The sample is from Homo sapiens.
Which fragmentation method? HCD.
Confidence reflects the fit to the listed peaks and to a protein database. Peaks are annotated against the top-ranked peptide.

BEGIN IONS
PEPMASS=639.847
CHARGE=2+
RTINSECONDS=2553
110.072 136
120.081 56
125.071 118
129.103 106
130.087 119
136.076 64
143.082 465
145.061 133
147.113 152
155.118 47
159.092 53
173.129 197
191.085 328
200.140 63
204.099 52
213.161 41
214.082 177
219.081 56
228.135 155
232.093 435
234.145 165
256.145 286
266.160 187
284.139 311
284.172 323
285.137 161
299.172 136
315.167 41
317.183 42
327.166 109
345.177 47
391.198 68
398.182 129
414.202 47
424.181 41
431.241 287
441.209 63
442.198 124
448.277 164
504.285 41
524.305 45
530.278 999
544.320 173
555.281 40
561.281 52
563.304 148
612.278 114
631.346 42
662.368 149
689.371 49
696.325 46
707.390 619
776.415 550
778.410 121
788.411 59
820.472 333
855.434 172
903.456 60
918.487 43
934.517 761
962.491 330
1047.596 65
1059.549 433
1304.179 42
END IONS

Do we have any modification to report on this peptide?
Negative.

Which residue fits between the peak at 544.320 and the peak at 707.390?
The gap is 163.070, which matches tyrosine (Y), residue mass 163.063.

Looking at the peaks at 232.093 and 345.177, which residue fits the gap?
The gap is 113.084, which matches leucine or isoleucine (L/I), residue mass 113.084.

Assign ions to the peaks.
ion	m/z
y_1	147.113
y_2	284.172
y_3	431.241
y_4	544.320
y_5	707.390
y_6	820.472
y_7	934.517
y_8	1047.596
y_8++	524.305
b_2	145.061
b_3	232.093
b_4	345.177
y_1-H2O	129.103
y_1-NH3	130.087
y_2-H2O	266.160
b_3-H2O	214.082
b_4-H2O	327.166
b_5-H2O	441.209
b_5-NH3	442.198
b_6-NH3	555.281
a_3	204.099
a_4	317.183
SIN internal	315.167
NIY internal	391.198
INIY internal	504.285
YLFH internal	561.281
imm. H	110.072
imm. F	120.081
imm. Y	136.076

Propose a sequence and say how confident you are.
1. SGSINIYLFHK - 99%

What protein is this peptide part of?
Ectoderm-neural cortex protein 1 (ENC1, O14682), residues 15 to 25.

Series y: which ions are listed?
y1, y2, y3, y4, y5, y6, y7 and y8.

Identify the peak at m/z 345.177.
You are looking at b_4 at m/z 345.177, which corresponds to the first 4 residues (SGSI), charge 1+.

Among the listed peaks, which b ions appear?
b2, b3 and b4.